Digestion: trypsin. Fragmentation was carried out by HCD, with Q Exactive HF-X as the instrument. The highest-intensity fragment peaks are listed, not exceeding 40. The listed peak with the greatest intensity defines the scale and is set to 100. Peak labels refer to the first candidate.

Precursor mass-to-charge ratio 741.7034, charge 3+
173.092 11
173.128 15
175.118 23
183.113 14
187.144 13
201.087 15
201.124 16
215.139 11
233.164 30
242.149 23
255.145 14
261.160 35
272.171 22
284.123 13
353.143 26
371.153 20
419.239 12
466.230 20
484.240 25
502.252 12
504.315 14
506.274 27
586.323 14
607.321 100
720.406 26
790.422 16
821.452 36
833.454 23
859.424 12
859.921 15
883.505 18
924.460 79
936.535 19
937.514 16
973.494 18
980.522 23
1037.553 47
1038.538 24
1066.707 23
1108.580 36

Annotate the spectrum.
y1 +R 175.118 | y2 +P 272.171 | y3 +F 419.239 | y4 +S 506.274 | y5 +T 607.321 | y6 +I 720.406 | y7 +T 821.452 | y8 +C 924.460 | y9 +L 1037.553 | y10 +A 1108.580 | b2 +EA 201.087 | b5 +TSI 502.252 | y2-17 255.145 | y19-18^2 1038.538 | b3-18 284.123 | b4-18 371.153 | b5-18 484.240 | a2 173.092 | internal SI-28 173.128 | internal SI-18 183.113 | internal TI-28 187.144 | internal SI 201.124 | internal TI 215.139

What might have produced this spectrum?
EATSILEENQALCTITSFPR 99%

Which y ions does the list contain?
y1, y2, y3, y4, y5, y6, y7, y8, y9 and y10.

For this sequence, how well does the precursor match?
Taking 741.7036 as the calculated m/z, the error equals -0.2 ppm.

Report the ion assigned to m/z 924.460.
The m/z 924.460 peak is y8, meaning the last 8 residues (CTITSFPR), charge 1+.